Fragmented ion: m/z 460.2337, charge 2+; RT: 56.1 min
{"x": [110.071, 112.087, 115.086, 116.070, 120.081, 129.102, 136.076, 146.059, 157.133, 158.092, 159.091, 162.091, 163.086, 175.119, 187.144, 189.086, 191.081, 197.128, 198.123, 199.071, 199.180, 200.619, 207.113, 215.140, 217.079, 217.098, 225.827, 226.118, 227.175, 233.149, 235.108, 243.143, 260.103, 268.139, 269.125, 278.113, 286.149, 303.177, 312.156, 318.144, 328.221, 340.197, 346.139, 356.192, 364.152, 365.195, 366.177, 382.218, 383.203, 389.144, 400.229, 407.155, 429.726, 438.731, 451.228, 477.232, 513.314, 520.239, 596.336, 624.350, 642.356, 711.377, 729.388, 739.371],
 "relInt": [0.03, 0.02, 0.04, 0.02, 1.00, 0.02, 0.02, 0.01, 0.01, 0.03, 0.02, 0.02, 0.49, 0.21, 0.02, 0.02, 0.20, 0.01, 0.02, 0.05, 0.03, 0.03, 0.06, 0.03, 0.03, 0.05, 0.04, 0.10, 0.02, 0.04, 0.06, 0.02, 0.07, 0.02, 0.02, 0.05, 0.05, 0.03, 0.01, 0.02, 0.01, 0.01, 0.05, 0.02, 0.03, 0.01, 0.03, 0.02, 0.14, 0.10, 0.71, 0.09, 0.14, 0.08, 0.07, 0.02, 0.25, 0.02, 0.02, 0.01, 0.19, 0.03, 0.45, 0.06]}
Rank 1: [+43.0058]-FSEIPQR (confidence 0.90)
Theoretical neutral mass: 918.4559 Da
Precursor error: -3.3 ppm
Intensity explained: 78%
Measured neutral mass: 918.453 Da
Stretches of unproven order: none
Assigned peaks:
ion	m/z
imm. R-17	112.087
imm. F	120.081
y1-17	158.092
a1	163.086
y1	175.119
b1	191.081
internal PQ-28	198.123
internal PQ	226.118
b2-18	260.103
b2	278.113
y2-17	286.149
y2	303.177
y6-18^2	356.192
y6^2	365.195
y3-18	382.218
y3-17	383.203
b3-18	389.144
y3	400.229
b3	407.155
precursor-18^2	451.228
y4	513.314
b4	520.239
y5-18	624.350
y5	642.356
y6-18	711.377
y6	729.388

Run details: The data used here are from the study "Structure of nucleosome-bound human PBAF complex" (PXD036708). The specimen is from Homo sapiens. Experimental condition: strain: Expi293F; material: purified recombinant PBAF complex bound to acetylated nucleosome; treatment: DSS cross-linking with ADP-BeF3. Proteolysis: trypsin. The instrument in this experiment was Q Exactive; ions were fragmented by HCD.